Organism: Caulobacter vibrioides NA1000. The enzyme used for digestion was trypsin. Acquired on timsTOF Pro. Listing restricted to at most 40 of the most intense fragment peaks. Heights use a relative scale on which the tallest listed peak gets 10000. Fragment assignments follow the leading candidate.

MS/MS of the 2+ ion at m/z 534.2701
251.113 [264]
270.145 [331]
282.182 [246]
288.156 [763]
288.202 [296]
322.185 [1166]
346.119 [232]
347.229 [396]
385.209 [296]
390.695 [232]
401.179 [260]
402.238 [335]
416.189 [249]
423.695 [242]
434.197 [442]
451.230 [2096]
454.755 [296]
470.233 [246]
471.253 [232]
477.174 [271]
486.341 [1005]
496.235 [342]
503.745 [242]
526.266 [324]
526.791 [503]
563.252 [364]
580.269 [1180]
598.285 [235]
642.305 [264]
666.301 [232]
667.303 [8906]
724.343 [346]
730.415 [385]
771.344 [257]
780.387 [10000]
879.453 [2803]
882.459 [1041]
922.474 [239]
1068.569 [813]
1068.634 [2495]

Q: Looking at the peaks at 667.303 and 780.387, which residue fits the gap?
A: A difference of 113.084 is observed; it matches leucine or isoleucine (L/I), residue mass 113.084.

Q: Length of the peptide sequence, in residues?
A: Length: 9 residues.

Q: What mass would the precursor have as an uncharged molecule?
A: Subtract 1.00728 from the m/z and multiply the result by 2: 1066.526 Da.

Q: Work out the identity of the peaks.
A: y2 +FR 322.185 | y3 +E 451.230 | y4 +E 580.269 | y5 +S 667.303 | y6 +I 780.387 | y6++ 390.695 | y7 +V 879.453 | b3 +TSV 288.156 | y3-NH3 434.197 | y4-NH3 563.252 | b3-H2O 270.145

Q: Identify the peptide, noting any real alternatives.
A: TSVISEEFR (confidence 99%)

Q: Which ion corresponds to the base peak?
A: m/z 780.387 represents y6, namely the last 6 residues (ISEEFR), charge 1+.